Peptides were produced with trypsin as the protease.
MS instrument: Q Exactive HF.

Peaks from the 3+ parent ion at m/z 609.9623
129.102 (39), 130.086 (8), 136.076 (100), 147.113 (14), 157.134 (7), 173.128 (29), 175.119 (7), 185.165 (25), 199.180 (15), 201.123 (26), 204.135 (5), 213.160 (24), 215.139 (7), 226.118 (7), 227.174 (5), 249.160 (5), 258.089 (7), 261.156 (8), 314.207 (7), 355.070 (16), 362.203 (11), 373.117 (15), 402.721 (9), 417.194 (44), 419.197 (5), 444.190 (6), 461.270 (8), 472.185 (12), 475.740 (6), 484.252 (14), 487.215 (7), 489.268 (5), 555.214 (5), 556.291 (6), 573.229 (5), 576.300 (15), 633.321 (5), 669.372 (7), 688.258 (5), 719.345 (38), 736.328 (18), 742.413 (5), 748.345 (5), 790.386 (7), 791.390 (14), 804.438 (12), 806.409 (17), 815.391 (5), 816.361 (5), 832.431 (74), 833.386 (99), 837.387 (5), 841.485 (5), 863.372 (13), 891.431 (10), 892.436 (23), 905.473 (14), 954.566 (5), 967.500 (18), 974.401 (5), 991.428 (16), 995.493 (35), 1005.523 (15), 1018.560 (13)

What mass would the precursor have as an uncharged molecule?
The expression (m/z − 1.00728) × 3 evaluates to 1826.865 Da.

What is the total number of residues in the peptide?
It has 15 residues.

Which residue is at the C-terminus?
Lysine, i.e. K.

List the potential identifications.
YGNRVELYPC(+57.02)DVTNK [0.99]

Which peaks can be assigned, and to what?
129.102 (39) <y1-18>, 130.086 (8) <y1-17>, 136.076 (100) <Y immonium>, 147.113 (14) <y1>, 157.134 (7) <n/a>, 173.128 (29) <int. VT-28>, 175.119 (7) <n/a>, 185.165 (25) <n/a>, 199.180 (15) <n/a>, 201.123 (26) <int. VT>, 204.135 (5) <n/a>, 213.160 (24) <n/a>, 215.139 (7) <n/a>, 226.118 (7) <n/a>, 227.174 (5) <n/a>, 249.160 (5) <n/a>, 258.089 (7) <int. PC(+57.02)>, 261.156 (8) <y2>, 314.207 (7) <n/a>, 355.070 (16) <n/a>, 362.203 (11) <y3>, 373.117 (15) <int. PC(+57.02)D>, 402.721 (9) <n/a>, 417.194 (44) <y7^2+>, 419.197 (5) <n/a>, 444.190 (6) <n/a>, 461.270 (8) <y4>, 472.185 (12) <int. PC(+57.02)DV>, 475.740 (6) <n/a>, 484.252 (14) <n/a>, 487.215 (7) <n/a>, 489.268 (5) <n/a>, 555.214 (5) <n/a>, 556.291 (6) <n/a>, 573.229 (5) <int. PC(+57.02)DVT>, 576.300 (15) <y5>, 633.321 (5) <n/a>, 669.372 (7) <n/a>, 688.258 (5) <n/a>, 719.345 (38) <b6>, 736.328 (18) <y6>, 742.413 (5) <n/a>, 748.345 (5) <n/a>, 790.386 (7) <n/a>, 791.390 (14) <n/a>, 804.438 (12) <a7>, 806.409 (17) <n/a>, 815.391 (5) <n/a>, 816.361 (5) <y7-17>, 832.431 (74) <b7>, 833.386 (99) <y7>, 837.387 (5) <n/a>, 841.485 (5) <n/a>, 863.372 (13) <n/a>, 891.431 (10) <n/a>, 892.436 (23) <n/a>, 905.473 (14) <n/a>, 954.566 (5) <n/a>, 967.500 (18) <a8>, 974.401 (5) <n/a>, 991.428 (16) <n/a>, 995.493 (35) <b8>, 1005.523 (15) <n/a>, 1018.560 (13) <n/a>